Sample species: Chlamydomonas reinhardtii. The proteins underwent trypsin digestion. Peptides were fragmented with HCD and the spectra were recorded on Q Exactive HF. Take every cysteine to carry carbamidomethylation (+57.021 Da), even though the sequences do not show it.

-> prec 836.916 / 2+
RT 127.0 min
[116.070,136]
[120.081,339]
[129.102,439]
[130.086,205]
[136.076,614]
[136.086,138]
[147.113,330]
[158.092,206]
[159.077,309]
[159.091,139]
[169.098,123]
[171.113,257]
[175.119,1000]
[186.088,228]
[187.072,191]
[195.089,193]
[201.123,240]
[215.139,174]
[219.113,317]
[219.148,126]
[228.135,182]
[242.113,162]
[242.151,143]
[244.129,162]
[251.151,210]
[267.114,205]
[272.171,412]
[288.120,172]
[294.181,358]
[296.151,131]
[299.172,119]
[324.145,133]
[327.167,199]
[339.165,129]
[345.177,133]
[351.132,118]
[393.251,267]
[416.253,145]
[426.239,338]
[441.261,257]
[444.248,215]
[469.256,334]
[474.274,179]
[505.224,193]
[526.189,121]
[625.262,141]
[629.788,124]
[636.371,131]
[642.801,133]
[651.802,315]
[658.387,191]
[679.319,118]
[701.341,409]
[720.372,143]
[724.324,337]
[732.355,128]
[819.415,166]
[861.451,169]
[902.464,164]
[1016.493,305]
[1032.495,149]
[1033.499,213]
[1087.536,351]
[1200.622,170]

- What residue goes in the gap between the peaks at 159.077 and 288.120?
  Subtraction gives 129.043, which matches the residue mass of glutamate (E) (129.043).

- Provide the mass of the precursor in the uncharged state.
  1671.817 Da, where the mass equals 2 times (m/z − 1.00728).

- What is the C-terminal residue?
  Arginine, written R.

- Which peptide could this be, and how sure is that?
  TGEANLANAVEELGER
Confidence: 0.99

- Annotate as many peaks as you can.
  175.119 (y1); 1087.536 (y10); 159.077 (b2); 1016.493 (y9); 158.092 (y1-NH3); 474.274 (y4); 288.120 (b3); 1200.622 (y11); 902.464 (y8); 732.355 (y6); 299.172 (ANL internal)

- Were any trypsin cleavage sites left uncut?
  No missed cleavages.